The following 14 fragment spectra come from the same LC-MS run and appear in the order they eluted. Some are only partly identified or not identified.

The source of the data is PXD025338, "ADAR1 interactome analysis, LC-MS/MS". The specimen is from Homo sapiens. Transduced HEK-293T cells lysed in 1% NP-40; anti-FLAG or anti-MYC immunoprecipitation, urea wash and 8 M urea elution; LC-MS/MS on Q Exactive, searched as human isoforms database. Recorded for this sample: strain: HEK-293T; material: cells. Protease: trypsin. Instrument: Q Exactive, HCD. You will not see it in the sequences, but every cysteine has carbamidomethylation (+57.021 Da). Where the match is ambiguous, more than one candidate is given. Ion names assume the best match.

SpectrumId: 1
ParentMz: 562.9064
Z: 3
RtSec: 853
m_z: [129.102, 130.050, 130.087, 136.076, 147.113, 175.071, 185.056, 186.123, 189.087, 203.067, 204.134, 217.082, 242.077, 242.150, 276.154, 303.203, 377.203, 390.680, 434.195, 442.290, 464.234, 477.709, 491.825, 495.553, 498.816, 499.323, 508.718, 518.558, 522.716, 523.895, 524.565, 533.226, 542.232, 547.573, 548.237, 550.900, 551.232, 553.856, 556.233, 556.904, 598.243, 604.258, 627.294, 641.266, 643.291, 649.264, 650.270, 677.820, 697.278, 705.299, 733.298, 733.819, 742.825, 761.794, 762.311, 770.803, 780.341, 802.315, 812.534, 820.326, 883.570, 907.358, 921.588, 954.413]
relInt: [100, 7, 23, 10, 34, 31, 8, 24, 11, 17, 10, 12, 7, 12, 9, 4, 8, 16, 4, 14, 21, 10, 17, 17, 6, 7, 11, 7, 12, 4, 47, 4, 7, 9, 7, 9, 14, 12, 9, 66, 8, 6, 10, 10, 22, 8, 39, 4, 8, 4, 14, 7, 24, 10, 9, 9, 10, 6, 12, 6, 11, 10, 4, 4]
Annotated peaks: 129.10: y1-H2O, 130.09: y1-NH3, 136.08: Imm-Y, 147.11: y1, 175.07: a2, 185.06: b2-H2O, 186.12: int(GK), 189.09: int(ST), 203.07: b2, 217.08: int(SE), 242.08: b3-H2O, 276.15: y2, 377.20: y3, 390.68: y6^2, 434.20: y7^2, 464.23: y4, 477.71: y8^2, 495.55: y13^3, 524.57: y14^3, 533.23: y9-H2O^2, 542.23: y9^2, 556.90: p-H2O^3, 598.24: y10-NH3^2, 604.26: b6, 627.29: y5, 641.27: y11-H2O^2, 650.27: y11^2, 697.28: b13-H2O^2, 705.30: a7, 733.30: b7, 733.82: y13-H2O^2, 742.83: y13^2, 761.79: b14-H2O^2, 770.80: b14^2, 780.34: y6, 802.32: b8-H2O, 820.33: b8, 907.36: b9, 954.41: y8
Suggested sequence: DSGKSEESSH(+15.99)YSTEK
Confidence in the match: low
Neutral mass: 1685.697 Da

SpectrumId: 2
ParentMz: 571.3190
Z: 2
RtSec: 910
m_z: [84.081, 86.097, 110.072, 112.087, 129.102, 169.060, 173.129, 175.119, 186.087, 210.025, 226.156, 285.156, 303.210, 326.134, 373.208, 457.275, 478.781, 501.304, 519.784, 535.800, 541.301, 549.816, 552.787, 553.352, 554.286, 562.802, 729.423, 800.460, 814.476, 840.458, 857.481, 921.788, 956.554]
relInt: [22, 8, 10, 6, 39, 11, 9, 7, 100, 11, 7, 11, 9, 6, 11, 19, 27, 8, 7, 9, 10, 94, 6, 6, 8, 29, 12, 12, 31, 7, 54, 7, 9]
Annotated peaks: 84.08: Imm-K-NH3, 169.06: b2-NH3, 186.09: b2, 226.16: int(KP), 285.16: b3, 373.21: y3, 478.78: y9^2, 501.30: y4, 535.80: y10^2, 562.80: p-NH3^2, 729.42: y6, 800.46: y7, 840.46: y8-NH3, 857.48: y8, 956.55: y9
Suggested sequence: ANVGAGK(+43.01)KPKE
Confidence in the match: high
Modifications: carbamylation on K7
Elemental formula: C48H84N16O16
Calculated mass: 1140.6251 Da
Organism: Homo sapiens
Neutral mass: 1140.623 Da

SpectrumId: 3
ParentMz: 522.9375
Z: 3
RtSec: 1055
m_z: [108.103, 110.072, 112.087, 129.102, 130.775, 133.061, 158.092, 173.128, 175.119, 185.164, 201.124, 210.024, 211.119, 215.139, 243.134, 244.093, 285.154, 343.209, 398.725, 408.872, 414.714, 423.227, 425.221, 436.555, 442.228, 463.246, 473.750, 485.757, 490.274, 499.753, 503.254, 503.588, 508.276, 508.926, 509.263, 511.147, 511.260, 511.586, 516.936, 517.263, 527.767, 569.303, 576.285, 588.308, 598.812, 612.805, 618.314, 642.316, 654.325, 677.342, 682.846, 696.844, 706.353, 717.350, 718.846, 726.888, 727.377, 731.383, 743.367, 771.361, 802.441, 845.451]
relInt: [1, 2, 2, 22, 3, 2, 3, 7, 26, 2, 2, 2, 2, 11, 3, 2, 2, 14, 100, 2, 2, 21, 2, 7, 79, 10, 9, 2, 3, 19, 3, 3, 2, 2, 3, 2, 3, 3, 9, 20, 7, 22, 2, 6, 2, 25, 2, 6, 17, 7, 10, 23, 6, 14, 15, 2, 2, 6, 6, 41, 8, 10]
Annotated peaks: 112.09: Imm-R-NH3, 158.09: y1-NH3, 175.12: y1, 215.14: a2, 243.13: b2, 244.09: int(EN), 285.15: y5^2, 343.21: y3, 398.73: y7^2, 442.23: y11^3, 463.25: y8^2, 499.75: b8^2, 516.94: p-H2O^3, 517.26: p-NH3^3, 527.77: y9^2, 569.30: y5, 612.81: b10^2, 642.32: b5, 654.33: y11-NH3^2, 696.84: b12^2, 718.85: y12-NH3^2, 743.37: a6, 771.36: b6
Suggested sequence: LENRQ(+0.98)EARPEPAR
Confidence in the match: high
Next best: LEN(+0.98)RQEARPEPAR (very low)
Localization is not certain.
Modifications: deamidation on Q5
Elemental formula: C64H107N23O23
Calculated mass: 1565.7910 Da
Organism: Homo sapiens
Neutral mass: 1565.791 Da

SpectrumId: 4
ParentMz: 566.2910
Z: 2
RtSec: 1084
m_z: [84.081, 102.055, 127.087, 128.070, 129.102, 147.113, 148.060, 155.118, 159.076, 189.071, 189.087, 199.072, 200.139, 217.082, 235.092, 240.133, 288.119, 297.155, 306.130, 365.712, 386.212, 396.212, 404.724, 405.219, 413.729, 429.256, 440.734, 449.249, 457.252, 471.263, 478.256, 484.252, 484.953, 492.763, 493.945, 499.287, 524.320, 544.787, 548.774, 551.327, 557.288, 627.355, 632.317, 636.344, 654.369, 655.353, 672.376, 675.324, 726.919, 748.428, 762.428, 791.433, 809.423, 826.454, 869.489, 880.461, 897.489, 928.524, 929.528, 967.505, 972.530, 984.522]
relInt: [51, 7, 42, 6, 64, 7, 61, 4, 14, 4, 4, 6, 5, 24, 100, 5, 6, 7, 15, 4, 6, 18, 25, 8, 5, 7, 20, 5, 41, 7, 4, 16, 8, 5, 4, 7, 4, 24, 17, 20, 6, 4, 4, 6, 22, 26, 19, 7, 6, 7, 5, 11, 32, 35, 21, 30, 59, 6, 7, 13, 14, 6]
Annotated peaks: 102.06: Imm-E, 148.06: y1, 159.08: int(AS), 217.08: y2-H2O, 235.09: y2, 288.12: y3-H2O, 297.16: int(QAP), 306.13: y3, 386.21: b3, 404.72: b7-H2O^2, 405.22: b7-NH3^2, 413.73: b7^2, 429.26: a4, 440.73: b8-NH3^2, 449.25: b8^2, 457.25: b4, 484.25: b9-NH3^2, 492.76: b9^2, 557.29: p-H2O^2, 627.36: a6, 655.35: b6, 675.32: y6, 809.42: b7-NH3, 826.45: b7, 869.49: a8, 880.46: b8-NH3, 897.49: b8, 984.52: b9
Suggested sequence: RTQAPTK(+43.01)ASE
Confidence in the match: high
Modifications: carbamylation on K7
Elemental formula: C45H78N16O18
Calculated mass: 1130.5680 Da
Organism: Homo sapiens
Neutral mass: 1130.567 Da

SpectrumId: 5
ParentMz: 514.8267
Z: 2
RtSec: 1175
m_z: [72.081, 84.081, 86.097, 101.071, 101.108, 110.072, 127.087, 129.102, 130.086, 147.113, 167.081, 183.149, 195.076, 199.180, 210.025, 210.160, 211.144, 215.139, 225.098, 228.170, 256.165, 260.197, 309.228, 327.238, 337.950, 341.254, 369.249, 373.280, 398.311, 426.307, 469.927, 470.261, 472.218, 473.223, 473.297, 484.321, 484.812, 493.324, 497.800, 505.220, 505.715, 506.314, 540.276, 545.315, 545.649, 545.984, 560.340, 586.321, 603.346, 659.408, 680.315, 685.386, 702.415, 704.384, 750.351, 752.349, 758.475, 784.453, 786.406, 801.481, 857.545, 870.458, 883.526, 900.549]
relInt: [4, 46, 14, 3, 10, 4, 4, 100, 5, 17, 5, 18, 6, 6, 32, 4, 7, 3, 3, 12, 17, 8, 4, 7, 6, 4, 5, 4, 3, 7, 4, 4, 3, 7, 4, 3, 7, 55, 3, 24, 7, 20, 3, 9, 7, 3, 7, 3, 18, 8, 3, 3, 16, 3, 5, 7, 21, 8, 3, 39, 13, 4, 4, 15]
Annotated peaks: 72.08: Imm-V, 84.08: Imm-K-NH3, 101.11: a1, 129.10: y1-H2O, 130.09: y1-NH3, 147.11: y1, 210.16: b2-H2O, 211.14: b2-NH3, 228.17: b2, 309.23: b3-H2O, 327.24: b3, 398.31: a4, 426.31: b4, 506.31: p-NH3^2, 586.32: y5-NH3, 603.35: y5, 685.39: y6-NH3, 702.42: y6, 784.45: y7-NH3, 801.48: y7, 883.53: y8-NH3, 900.55: y8
Suggested sequence: KVVVSPTK(+43.01)K
Confidence in the match: moderate
Neutral mass: 1027.639 Da

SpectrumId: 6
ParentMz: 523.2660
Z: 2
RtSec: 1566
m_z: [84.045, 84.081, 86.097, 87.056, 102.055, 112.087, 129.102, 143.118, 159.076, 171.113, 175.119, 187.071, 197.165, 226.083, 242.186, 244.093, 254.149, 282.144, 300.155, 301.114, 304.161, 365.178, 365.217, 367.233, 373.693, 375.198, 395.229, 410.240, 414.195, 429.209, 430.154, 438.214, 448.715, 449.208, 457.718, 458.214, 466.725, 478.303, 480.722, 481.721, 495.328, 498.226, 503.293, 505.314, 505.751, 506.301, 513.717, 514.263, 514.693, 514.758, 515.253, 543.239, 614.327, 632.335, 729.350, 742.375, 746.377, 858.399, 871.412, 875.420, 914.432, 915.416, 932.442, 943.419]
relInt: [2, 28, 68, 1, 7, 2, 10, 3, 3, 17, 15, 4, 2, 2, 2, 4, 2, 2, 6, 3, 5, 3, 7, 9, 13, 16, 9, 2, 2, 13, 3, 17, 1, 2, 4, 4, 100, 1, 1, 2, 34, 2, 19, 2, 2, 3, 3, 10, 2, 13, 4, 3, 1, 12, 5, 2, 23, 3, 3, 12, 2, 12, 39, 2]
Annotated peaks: 84.05: Imm-E-H2O, 84.08: Imm-K-NH3, 86.10: Imm-L/I, 87.06: Imm-N, 102.06: Imm-E, 112.09: Imm-R-NH3, 143.12: a2, 159.08: int(GE-CO), 171.11: b2, 175.12: y1, 187.07: int(GE), 226.08: int(EN-H2O), 244.09: int(EN), 282.14: b3-H2O, 300.16: b3, 301.11: int(GEN), 304.16: y2, 365.18: y6-NH3^2, 373.69: y6^2, 375.20: y3, 414.20: b4, 429.21: y7-H2O^2, 430.15: int(GENE), 438.21: y7^2, 457.72: y8-H2O^2, 458.21: y8-NH3^2, 466.73: y8^2, 503.29: y4, 514.26: p-H2O^2, 514.76: p-NH3^2, 543.24: b5, 614.33: y5-H2O, 632.34: y5, 729.35: y6-NH3, 742.38: b7, 746.38: y6, 858.40: y7-NH3, 871.41: b8, 875.42: y7, 914.43: y8-H2O, 915.42: y8-NH3, 932.44: y8
Suggested sequence: IGENEKAER
Confidence in the match: very high
Modifications: none
Elemental formula: C42H72N14O17
Calculated mass: 1044.5200 Da
Organism: Homo sapiens
Neutral mass: 1044.517 Da

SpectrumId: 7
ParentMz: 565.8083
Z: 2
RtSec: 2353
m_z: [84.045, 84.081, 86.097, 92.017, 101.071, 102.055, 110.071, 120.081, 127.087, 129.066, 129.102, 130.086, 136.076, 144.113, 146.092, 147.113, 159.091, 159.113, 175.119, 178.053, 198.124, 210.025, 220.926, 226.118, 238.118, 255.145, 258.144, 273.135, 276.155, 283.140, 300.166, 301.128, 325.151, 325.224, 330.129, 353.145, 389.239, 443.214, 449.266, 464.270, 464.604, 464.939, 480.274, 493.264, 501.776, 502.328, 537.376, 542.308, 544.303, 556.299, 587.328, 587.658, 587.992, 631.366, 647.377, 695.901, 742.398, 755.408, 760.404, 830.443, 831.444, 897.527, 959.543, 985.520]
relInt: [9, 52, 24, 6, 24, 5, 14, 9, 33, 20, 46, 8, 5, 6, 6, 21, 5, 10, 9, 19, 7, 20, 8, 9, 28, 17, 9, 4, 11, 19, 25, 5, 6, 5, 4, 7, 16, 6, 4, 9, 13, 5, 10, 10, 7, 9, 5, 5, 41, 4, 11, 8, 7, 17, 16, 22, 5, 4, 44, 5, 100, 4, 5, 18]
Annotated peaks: 84.05: Imm-E-H2O, 84.08: Imm-K-NH3, 86.10: Imm-L/I, 101.07: a2, 102.06: Imm-E, 129.07: b2, 129.10: y1-H2O, 130.09: y1-NH3, 147.11: y1, 258.14: y2-H2O, 276.16: y2, 283.14: b3-NH3, 300.17: b3, 330.13: int(AEE), 389.24: y3, 443.21: int(AEEI), 493.26: y8-NH3^2, 501.78: y8^2, 502.33: y4, 631.37: y5, 742.40: y6-H2O, 760.40: y6, 831.44: y7, 985.52: y8-NH3
Suggested sequence: GAK(+43.01)AEEILEK
Confidence in the match: high
Modifications: carbamylation on K3
Elemental formula: C48H83N13O18
Calculated mass: 1129.5979 Da
Organism: Homo sapiens
Neutral mass: 1129.602 Da

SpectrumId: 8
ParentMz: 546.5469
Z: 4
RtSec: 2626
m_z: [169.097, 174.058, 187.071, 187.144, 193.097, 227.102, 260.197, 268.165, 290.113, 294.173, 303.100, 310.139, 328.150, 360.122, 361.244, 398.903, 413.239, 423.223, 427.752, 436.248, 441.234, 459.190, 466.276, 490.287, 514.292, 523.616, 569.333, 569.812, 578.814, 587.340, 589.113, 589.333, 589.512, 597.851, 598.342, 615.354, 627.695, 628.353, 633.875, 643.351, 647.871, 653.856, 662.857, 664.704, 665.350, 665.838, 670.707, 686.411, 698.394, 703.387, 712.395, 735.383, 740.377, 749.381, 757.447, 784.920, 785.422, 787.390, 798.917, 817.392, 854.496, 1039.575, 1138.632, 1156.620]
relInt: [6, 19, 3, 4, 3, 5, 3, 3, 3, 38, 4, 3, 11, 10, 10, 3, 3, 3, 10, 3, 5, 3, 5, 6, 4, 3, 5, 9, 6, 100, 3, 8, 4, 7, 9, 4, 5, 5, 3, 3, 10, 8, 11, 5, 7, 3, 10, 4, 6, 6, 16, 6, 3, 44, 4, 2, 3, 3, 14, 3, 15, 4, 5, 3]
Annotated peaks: -
Suggested sequence: no reliable match
Neutral mass: 2182.158 Da

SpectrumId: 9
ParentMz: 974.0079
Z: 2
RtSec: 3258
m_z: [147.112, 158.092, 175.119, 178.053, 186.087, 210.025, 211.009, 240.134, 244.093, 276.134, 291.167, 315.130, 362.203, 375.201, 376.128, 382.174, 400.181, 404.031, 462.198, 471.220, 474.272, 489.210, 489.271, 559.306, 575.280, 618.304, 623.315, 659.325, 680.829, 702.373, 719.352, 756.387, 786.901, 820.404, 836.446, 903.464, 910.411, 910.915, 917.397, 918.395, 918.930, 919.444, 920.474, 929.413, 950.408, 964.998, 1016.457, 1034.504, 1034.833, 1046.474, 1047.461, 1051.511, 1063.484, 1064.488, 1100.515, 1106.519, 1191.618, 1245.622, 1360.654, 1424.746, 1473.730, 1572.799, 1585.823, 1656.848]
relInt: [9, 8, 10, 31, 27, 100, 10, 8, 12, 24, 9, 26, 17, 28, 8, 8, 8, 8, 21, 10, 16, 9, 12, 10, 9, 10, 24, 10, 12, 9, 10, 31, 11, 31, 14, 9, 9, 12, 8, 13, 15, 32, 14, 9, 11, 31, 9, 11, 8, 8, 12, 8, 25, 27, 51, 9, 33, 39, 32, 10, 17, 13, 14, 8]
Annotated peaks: 147.11: y1, 276.13: b2, 291.17: y3, 362.20: y4, 375.20: b3, 471.22: int(EFPP), 474.27: b4, 623.32: y12^2, 659.33: y7, 680.83: y13^2, 702.37: b6, 756.39: y8, 786.90: y15^2, 820.40: b15-NH3^2, 836.45: y16^2, 903.46: y9, 965.00: p-H2O^2, 1191.62: b10, 1245.62: y12, 1360.65: y13, 1473.73: y14, 1572.80: y15, 1585.82: b14, 1656.85: b15
Suggested sequence: FQVVIN(+0.98)GREFPPAEAGSK
Confidence in the match: very high
Modifications: deamidation on N6
Elemental formula: C88H135N23O27
Calculated mass: 1945.9898 Da
Organism: Homo sapiens
Neutral mass: 1946.001 Da

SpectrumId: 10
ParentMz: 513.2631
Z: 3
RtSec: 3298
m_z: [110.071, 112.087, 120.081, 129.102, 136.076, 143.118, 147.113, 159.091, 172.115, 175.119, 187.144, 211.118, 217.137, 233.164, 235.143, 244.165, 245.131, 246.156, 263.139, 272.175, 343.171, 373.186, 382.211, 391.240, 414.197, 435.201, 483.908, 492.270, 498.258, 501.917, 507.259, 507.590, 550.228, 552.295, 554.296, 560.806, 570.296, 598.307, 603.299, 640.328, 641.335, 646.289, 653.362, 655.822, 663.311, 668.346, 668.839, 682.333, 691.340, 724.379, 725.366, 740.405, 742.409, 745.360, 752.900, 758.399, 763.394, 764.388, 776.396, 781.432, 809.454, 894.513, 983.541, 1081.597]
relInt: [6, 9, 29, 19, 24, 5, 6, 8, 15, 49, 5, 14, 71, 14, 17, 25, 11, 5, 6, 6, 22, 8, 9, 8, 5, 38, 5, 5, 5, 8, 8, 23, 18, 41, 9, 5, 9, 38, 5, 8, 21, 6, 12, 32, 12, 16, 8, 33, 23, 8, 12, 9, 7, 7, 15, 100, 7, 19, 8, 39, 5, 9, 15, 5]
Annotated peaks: -
Suggested sequence: unknown
Neutral mass: 1536.767 Da

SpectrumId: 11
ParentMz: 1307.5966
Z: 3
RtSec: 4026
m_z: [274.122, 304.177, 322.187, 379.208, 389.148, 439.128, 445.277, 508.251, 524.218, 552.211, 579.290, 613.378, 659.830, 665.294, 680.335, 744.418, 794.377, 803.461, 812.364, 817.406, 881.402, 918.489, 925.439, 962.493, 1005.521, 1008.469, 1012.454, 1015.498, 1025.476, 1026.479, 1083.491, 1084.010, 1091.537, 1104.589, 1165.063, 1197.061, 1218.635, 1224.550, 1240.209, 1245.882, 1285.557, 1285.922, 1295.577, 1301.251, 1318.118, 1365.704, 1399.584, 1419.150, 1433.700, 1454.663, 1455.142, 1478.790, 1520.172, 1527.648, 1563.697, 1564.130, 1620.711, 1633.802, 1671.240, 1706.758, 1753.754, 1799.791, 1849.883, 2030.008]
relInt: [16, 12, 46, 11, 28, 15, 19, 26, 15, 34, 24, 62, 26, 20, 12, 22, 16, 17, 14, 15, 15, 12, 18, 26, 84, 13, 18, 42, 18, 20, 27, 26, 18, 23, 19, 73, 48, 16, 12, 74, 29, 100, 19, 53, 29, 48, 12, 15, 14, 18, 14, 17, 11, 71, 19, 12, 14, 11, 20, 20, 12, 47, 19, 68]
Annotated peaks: 304.18: b3-H2O, 322.19: b3, 379.21: b4, 508.25: b5, 579.29: b6, 613.38: y5, 659.83: y11^2, 680.34: b7, 744.42: y6, 794.38: b8, 817.41: y14^2, 881.40: b9, 925.44: y16^2, 962.49: y8, 1012.45: b10, 1083.49: b11, 1084.01: y19^2, 1091.54: y9, 1165.06: y21-CH4SO^2, 1197.06: y21^2, 1245.88: y34^3, 1285.56: b13, 1285.92: p-CH4SO^3, 1301.25: p-H2O^3, 1318.12: y23^2, 1399.58: b14, 1419.15: y25^2, 1433.70: y12, 1454.66: y26^2, 1520.17: y27^2, 1527.65: b15, 1563.70: y28^2, 1620.71: y29^2, 1633.80: y14, 1671.24: y30^2, 1706.76: y31^2, 1753.75: b17, 1799.79: y33^2, 1849.88: y16
Suggested sequence: ALHGEATNSMASDNQPEGM(+15.99)ISESLDNLESMMPNKVR selected as M+1
Confidence in the match: very high
Modifications: oxidation on M19
Elemental formula: C158H259N47O61S4
Calculated mass: 3918.7492 Da
Organism: Homo sapiens
Neutral mass: 3919.768 Da (M+1 peak)

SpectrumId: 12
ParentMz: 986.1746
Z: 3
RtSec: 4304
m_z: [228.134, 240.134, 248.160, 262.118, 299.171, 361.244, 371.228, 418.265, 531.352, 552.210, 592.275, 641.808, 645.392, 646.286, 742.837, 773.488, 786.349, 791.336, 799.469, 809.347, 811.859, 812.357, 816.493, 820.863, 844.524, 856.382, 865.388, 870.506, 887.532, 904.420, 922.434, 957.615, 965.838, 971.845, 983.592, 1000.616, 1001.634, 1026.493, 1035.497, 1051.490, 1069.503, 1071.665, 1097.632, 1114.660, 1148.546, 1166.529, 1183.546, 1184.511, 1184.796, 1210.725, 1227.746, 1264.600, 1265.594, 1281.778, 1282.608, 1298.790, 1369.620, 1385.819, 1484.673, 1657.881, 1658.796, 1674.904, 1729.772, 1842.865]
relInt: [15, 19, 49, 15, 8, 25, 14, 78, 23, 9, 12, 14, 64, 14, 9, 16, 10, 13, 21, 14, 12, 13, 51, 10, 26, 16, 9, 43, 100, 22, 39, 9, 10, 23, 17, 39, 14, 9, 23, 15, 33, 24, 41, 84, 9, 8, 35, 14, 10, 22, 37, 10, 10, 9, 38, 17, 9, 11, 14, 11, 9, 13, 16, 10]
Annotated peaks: 228.13: int(LN), 240.13: b2-H2O, 248.16: y2, 262.12: int(FN), 299.17: int(ALN), 361.24: y3, 371.23: b3, 418.27: y4, 531.35: y5, 552.21: int(ICDY), 592.28: b9^2, 641.81: b10^2, 645.39: y6, 646.29: b5, 742.84: b12^2, 786.35: b13^2, 791.34: b6-H2O, 799.47: y7-NH3, 809.35: b6, 816.49: y7, 820.86: b14-H2O^2, 856.38: b15-H2O^2, 865.39: b15^2, 870.51: y8-NH3, 887.53: y8, 904.42: b7-H2O, 922.43: b7, 983.59: y9-NH3, 1000.62: y9, 1026.49: b18-H2O^2, 1035.50: b18^2, 1051.49: b8-H2O, 1069.50: b8, 1097.63: y10-NH3, 1114.66: y10, 1166.53: b9-NH3, 1183.55: b9, 1210.73: y11-NH3, 1227.75: y11, 1264.60: b10-H2O, 1265.59: b10-NH3, 1282.61: b10, 1298.79: y12, 1385.82: y13, 1484.67: b12, 1657.88: y16-NH3, 1674.90: y16, 1729.77: b15, 1842.87: b16
Suggested sequence: EKICDYLFNVSDSSALNLAK(+43.01)NIGLTK
Confidence in the match: high
Modifications: carbamylation on K20
Elemental formula: C129H210N34O43S
Calculated mass: 2955.5012 Da
Organism: Homo sapiens
Neutral mass: 2955.502 Da

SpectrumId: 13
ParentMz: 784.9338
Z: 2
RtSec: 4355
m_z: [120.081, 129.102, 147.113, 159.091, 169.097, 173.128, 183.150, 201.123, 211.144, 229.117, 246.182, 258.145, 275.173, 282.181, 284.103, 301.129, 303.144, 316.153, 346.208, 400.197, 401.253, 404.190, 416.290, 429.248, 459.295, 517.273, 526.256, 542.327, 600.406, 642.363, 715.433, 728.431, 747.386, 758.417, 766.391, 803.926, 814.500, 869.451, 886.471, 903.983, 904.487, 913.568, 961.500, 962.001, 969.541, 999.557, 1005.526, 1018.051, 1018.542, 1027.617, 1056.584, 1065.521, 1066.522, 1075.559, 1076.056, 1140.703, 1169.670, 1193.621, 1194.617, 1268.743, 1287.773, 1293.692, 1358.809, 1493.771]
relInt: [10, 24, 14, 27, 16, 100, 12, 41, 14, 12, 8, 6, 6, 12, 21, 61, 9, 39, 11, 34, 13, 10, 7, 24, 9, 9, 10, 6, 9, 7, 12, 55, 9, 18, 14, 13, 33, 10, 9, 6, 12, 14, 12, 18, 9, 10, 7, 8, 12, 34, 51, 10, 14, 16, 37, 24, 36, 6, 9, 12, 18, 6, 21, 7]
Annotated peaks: 120.08: Imm-F, 159.09: Imm-W, 284.10: b2-NH3, 301.13: b2, 303.14: y2, 400.20: b3, 404.19: y3, 517.27: y4, 758.42: y7, 869.45: y8-NH3, 886.47: y8, 999.56: y9, 1056.58: y10, 1169.67: y11, 1268.74: y12
Suggested sequence: WNVLGLQGALLTHF
Confidence in the match: very high
Modifications: none
Elemental formula: C75H113N19O18
Calculated mass: 1567.8511 Da
Organism: Homo sapiens
Neutral mass: 1567.853 Da

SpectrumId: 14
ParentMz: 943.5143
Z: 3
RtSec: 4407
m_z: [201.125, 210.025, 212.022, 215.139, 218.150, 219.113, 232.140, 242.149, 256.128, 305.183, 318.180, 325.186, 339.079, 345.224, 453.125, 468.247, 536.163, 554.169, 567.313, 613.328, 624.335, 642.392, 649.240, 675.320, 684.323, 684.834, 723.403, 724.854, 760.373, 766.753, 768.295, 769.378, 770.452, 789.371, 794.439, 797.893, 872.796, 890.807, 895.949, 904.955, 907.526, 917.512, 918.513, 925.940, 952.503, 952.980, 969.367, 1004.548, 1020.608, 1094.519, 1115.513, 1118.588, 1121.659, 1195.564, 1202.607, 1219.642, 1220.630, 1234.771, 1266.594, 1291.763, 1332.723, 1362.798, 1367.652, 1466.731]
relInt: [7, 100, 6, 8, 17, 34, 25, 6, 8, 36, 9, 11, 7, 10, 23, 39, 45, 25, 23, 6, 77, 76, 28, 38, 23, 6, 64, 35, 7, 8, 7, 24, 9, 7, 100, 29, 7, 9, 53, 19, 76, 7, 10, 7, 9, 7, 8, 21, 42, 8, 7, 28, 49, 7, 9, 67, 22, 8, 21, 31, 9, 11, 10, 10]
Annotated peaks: 201.13: y2-NH3, 215.14: int(LT), 218.15: y2, 219.11: b2, 242.15: int(AGL), 305.18: y3, 318.18: b3, 468.25: y4, 567.31: y5, 624.34: y6, 675.32: b12-H2O^2, 684.32: b12^2, 723.40: y7, 724.85: b13-H2O^2, 760.37: b14-H2O^2, 769.38: b14^2, 789.37: b15-NH3^2, 794.44: y8, 797.89: b15^2, 895.95: b17-H2O^2, 904.96: b17^2, 907.53: y9, 952.50: b18-H2O^2, 952.98: b18-NH3^2, 1020.61: y10, 1094.52: b9, 1121.66: y11, 1195.56: b10, 1266.59: b11, 1291.76: y13, 1362.80: y14, 1367.65: b12, 1466.73: b13
Suggested sequence: AFVTDW(+31.99)DKVTATVAGLTLLAVGVYSAK
Confidence in the match: moderate
Neutral mass: 2827.521 Da